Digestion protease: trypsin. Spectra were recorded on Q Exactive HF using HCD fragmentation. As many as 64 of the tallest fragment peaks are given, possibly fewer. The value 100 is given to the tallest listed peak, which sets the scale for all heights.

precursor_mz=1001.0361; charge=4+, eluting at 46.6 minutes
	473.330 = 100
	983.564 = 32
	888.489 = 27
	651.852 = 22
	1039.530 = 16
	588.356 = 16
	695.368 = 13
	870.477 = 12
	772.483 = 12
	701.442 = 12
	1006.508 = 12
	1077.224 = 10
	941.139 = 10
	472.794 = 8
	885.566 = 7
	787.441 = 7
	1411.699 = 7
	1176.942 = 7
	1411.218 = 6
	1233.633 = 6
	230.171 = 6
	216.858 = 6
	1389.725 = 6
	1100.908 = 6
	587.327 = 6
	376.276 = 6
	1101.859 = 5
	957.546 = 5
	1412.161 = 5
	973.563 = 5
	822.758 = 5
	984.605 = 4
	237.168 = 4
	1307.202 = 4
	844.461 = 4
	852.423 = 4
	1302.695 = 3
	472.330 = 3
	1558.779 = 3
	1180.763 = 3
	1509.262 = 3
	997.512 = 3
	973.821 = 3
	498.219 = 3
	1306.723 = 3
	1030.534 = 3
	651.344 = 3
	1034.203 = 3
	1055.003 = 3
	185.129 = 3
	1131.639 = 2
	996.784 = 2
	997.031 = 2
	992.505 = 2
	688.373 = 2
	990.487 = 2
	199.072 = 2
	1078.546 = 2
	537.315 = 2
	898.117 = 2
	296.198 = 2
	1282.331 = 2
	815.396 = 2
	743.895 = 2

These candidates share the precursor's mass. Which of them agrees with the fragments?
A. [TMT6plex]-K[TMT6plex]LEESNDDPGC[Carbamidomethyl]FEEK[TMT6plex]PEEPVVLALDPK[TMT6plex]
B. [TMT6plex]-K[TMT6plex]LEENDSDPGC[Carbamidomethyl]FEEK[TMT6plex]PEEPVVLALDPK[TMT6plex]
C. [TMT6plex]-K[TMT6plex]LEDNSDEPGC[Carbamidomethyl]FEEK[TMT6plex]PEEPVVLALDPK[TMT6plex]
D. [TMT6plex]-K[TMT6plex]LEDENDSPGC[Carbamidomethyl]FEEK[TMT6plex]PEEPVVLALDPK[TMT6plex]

Choice D, [TMT6plex]-K[TMT6plex]LEDENDSPGC[Carbamidomethyl]FEEK[TMT6plex]PEEPVVLALDPK[TMT6plex].

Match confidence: 0.99
Ions assigned: {"185.129": "int. LA", "230.171": "cleaved tag", "237.168": "y2^2+", "296.198": "int. PVV", "376.276": "y1", "472.794": "b4^2+", "473.330": "y2", "537.315": "b5^2+", "588.356": "y3", "651.852": "b7^2+", "695.368": "b8^2+", "701.442": "y4", "743.895": "b9^2+", "772.483": "y5", "822.758": "b15^3+", "852.423": "b11^2+", "885.566": "y6", "898.117": "b17^3+", "941.139": "b18^3+", "990.487": "b13^2+", "996.784": "precursor-NH3^4+", "997.031": "precursor-NH3^4+ isotope", "1006.508": "b20^3+", "1039.530": "b21^3+", "1055.003": "b14^2+", "1077.224": "b22^3+", "1100.908": "b23^3+", "1176.942": "b25^3+", "1180.763": "y9", "1233.633": "b15^2+", "1302.695": "b7", "1306.723": "y19^2+", "1389.725": "b8", "1411.218": "b18^2+", "1509.262": "b20^2+", "1558.779": "b21^2+"}